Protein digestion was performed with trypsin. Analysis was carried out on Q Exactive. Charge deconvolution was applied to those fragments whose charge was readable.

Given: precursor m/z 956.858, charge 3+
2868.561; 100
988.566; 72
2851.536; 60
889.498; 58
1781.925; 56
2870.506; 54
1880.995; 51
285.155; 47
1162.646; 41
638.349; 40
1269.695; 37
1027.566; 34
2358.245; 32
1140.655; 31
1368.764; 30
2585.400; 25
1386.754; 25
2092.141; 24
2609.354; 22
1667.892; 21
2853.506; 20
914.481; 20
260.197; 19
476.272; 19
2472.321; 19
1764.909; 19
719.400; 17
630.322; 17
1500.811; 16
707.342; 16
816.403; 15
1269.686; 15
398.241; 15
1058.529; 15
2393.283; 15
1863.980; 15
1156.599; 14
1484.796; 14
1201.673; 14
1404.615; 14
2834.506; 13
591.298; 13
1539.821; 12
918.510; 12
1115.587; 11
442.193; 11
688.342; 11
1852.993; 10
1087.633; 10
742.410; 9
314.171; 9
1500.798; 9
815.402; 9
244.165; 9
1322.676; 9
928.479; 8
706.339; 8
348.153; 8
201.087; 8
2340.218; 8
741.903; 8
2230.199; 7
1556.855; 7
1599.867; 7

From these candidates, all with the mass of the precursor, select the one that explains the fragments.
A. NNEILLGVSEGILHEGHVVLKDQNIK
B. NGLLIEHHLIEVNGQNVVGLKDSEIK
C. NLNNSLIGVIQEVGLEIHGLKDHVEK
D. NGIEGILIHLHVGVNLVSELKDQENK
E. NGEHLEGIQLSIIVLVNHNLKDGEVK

B
Compare the matched b and y ions: 2 for A, 27 for B, 0 for C, 1 for D and 1 for E.

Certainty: 0.99
Peaks accounted for:
- 260.197: y2 +IK
- 476.272: y4 +SE
- 591.298: y5 +D
- 719.400: y6 +K
- 889.498: y8 +GL
- 988.566: y9 +V
- 1087.633: y10 +V
- 1201.673: y11 +N
- 1386.754: y13 +GQ
- 1500.798: y14 +N
- 1599.867: y15 +V
- 2092.141: y19
- 2358.245: y21 +EH
- 285.155: b3 +NGL
- 398.241: b4 +L
- 914.481: b8
- 1027.566: b9 +L
- 1140.655: b10 +I
- 1269.695: b11 +E
- 1368.764: b12 +V
- 741.903: b13²⁺ +N
- 1539.821: b14 +G
- 1667.892: b15 +Q
- 1781.925: b16 +N
- 1880.995: b17 +V
- 2393.283: b22
- 2609.354: b24 +SE
- 2340.218: y21-H2O
- 1764.909: b16-NH3
- 1863.980: b17-NH3
- 1852.993: a17
- 2868.561: precursor
- 742.410: b13²⁺ iso1